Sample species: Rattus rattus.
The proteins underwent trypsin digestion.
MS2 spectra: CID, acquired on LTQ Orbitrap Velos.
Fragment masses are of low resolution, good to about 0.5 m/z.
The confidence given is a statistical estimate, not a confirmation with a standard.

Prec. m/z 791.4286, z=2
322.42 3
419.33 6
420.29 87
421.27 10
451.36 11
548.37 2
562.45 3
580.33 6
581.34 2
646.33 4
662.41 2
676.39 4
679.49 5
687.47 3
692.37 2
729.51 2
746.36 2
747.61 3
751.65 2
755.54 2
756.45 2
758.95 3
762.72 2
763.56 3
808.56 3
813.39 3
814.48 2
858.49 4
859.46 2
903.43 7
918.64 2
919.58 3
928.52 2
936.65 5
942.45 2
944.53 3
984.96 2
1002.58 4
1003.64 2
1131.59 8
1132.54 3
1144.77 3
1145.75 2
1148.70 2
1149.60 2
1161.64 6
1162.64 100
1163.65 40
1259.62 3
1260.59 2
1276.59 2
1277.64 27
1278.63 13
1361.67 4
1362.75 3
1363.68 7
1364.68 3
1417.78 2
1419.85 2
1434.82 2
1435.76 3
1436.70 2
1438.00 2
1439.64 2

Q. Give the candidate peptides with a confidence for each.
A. [iTRAQ8plex]-DPEQEVEK[iTRAQ8plex]
Match confidence: 99%

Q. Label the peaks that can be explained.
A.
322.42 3 unassigned
419.33 6 unassigned
420.29 87 b1
421.27 10 b1 iso1
451.36 11 y1
548.37 2 unassigned
562.45 3 y2-H2O
580.33 6 y2
581.34 2 y2 iso1
646.33 4 b3
662.41 2 y3-NH3
676.39 4 unassigned
679.49 5 y3
687.47 3 unassigned
692.37 2 unassigned
729.51 2 unassigned
746.36 2 unassigned
747.61 3 unassigned
751.65 2 unassigned
755.54 2 unassigned
756.45 2 unassigned
758.95 3 unassigned
762.72 2 unassigned
763.56 3 unassigned
808.56 3 y4
813.39 3 unassigned
814.48 2 unassigned
858.49 4 unassigned
859.46 2 unassigned
903.43 7 b5
918.64 2 unassigned
919.58 3 y5-NH3
928.52 2 unassigned
936.65 5 y5
942.45 2 unassigned
944.53 3 unassigned
984.96 2 unassigned
1002.58 4 b6
1003.64 2 b6 iso1
1131.59 8 b7
1132.54 3 b7 iso1
1144.77 3 y7-H2O
1145.75 2 y7-H2O iso1
1148.70 2 unassigned
1149.60 2 unassigned
1161.64 6 unassigned
1162.64 100 y7
1163.65 40 y7 iso1
1259.62 3 unassigned
1260.59 2 unassigned
1276.59 2 unassigned
1277.64 27 unassigned
1278.63 13 unassigned
1361.67 4 unassigned
1362.75 3 unassigned
1363.68 7 unassigned
1364.68 3 unassigned
1417.78 2 unassigned
1419.85 2 unassigned
1434.82 2 unassigned
1435.76 3 unassigned
1436.70 2 unassigned
1438.00 2 unassigned
1439.64 2 unassigned

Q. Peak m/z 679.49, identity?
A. m/z 679.49 is due to y3, that is, the last 3 residues (VEK), charge 1+.